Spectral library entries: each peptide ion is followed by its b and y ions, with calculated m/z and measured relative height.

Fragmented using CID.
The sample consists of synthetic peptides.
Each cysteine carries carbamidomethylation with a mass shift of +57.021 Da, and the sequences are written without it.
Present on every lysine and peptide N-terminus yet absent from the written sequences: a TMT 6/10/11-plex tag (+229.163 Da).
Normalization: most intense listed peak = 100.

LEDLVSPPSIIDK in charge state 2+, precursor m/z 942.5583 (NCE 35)
1) (343.254,5) [b1]
2) (376.276,36) [y1]
3) (472.297,11) [b2]
4) (491.303,9) [y2]
5) (499.808,2) [y7^2]
6) (587.324,80) [b3]
7) (604.387,10) [y3]
8) (700.408,46) [b4]
9) (717.471,4) [y4]
10) (799.476,71) [b5]
11) (804.503,7) [y5]
12) (886.508,79) [b6]
13) (901.556,18) [y6]
14) (983.561,2) [b7]
15) (998.608,100) [y7]
16) (1085.640,65) [y8]
17) (1167.646,2) [b9]
18) (1184.709,20) [y9]
19) (1280.730,5) [b10]
20) (1297.793,38) [y10]
21) (1393.814,5) [b11]
22) (1412.820,8) [y11]
23) (1508.841,24) [b12]
24) (1541.862,5) [y12]

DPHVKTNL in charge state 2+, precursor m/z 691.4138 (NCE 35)
1) (345.197,73) [b1]
2) (442.250,1) [b2]
3) (470.793,3) [y6^2]
4) (518.321,21) [b5^2]
5) (519.319,30) [y7^2]
6) (568.845,9) [b6^2]
7) (579.309,9) [b3]
8) (625.867,59) [b7^2]
9) (678.377,9) [b4]
10) (704.450,22) [y4]
11) (803.519,12) [y5]
12) (940.578,3) [y6]
13) (1037.630,100) [y7]

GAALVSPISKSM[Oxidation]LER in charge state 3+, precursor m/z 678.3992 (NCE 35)
1) (641.418,67) [b5]
2) (651.313,33) [y5]
3) (728.450,33) [b6]
4) (930.039,67) [b14^2]
5) (938.587,100) [b8]